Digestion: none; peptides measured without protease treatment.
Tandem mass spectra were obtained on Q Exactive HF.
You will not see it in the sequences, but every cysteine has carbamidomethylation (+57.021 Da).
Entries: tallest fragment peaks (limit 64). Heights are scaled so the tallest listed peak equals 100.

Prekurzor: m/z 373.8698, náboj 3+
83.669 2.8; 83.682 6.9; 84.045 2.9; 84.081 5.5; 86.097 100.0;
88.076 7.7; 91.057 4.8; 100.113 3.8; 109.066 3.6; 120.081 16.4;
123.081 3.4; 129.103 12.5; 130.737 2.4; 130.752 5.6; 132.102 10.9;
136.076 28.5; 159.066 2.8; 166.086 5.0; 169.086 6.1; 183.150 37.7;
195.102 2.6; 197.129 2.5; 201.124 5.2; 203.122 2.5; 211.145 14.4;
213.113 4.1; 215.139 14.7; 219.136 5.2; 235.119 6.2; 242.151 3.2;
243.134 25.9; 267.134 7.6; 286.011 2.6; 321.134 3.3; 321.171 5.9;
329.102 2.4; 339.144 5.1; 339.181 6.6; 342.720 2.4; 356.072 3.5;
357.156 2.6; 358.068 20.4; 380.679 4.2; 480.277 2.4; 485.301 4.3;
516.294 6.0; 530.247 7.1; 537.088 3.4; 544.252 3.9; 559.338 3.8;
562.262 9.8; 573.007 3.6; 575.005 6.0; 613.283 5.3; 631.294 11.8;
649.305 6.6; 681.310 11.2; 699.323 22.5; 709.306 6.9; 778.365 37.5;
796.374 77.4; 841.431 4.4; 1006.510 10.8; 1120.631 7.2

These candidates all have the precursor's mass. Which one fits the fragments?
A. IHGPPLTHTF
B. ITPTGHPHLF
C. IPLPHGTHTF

IPLPHGTHTF, listed as C. Matching b and y ions: 3 for A, 4 for B and 7 for C.

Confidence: 99%
Assignments: 86.097 is imm(L/I), 120.081 is imm(F), 166.086 is y1, 183.150 is a2, 211.145 is b2, 235.119 is internal-PH, 267.134 is y2, 530.247 is internal-PHGTH, 544.252 is y5-H2O, 562.262 is y5, 631.294 is internal-PHGTHT, 681.310 is y6-H2O, 699.323 is y6, 778.365 is y7-H2O, 796.374 is y7, 1006.510 is y9